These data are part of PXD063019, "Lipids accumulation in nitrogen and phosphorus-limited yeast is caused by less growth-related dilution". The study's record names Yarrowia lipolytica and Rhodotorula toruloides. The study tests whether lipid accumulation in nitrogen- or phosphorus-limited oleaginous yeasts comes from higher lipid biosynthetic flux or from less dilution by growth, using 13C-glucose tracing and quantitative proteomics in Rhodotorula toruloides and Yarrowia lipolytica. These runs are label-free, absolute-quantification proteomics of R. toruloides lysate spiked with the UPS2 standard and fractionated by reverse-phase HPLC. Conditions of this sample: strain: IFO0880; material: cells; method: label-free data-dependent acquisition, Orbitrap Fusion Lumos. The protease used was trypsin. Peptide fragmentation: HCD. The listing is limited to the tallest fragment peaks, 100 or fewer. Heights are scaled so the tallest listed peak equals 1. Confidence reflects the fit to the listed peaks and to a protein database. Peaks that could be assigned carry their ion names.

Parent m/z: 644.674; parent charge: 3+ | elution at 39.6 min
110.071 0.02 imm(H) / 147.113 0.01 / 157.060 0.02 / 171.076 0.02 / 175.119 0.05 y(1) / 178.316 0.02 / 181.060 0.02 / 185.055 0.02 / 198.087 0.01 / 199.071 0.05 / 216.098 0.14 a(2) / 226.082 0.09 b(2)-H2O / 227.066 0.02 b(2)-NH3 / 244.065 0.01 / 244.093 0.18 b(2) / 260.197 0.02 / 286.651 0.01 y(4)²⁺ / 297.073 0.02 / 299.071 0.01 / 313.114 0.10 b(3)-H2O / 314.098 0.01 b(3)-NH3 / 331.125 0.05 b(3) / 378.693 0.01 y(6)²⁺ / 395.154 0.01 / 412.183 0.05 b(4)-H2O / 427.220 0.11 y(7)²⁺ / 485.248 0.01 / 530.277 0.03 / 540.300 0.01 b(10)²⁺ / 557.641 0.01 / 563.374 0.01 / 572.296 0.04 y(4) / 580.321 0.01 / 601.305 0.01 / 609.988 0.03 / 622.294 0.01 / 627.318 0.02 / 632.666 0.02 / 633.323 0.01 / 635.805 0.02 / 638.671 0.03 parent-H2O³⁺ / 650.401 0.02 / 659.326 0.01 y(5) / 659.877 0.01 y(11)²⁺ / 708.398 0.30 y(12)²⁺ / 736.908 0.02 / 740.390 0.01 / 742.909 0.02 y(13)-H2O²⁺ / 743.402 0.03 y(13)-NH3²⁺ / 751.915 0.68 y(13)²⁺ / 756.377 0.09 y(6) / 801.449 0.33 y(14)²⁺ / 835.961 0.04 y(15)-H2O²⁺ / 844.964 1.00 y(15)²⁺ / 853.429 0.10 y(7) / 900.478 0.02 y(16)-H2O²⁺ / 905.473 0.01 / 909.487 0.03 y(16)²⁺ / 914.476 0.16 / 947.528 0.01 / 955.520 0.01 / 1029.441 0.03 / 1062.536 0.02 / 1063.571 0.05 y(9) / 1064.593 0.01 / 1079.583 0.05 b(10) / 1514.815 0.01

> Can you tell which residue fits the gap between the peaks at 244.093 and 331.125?
The gap equals 87.032 and corresponds to serine (S), which has a residue mass of 87.032.

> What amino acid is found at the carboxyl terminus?
Arginine, i.e. R.

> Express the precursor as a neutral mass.
Multiplying (m/z − 1.00728) by 3 gives a neutral mass of 1931.000 Da.

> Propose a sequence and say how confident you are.
1. NESVSPVRPLPPSPYHR: 0.99

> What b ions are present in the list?
b2, b3 and b10.

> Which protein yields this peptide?
BY PROTMAP: gi|342319567|gb|EGU11514.1| Signal transducer [Rhodotorula glutinis ATCC 204091] (FGENESH: predicted gene_6.25, A0A0K3CF94, Rhodotorula toruloides), residues 827 to 843; number of other genes with the same peptide: 1.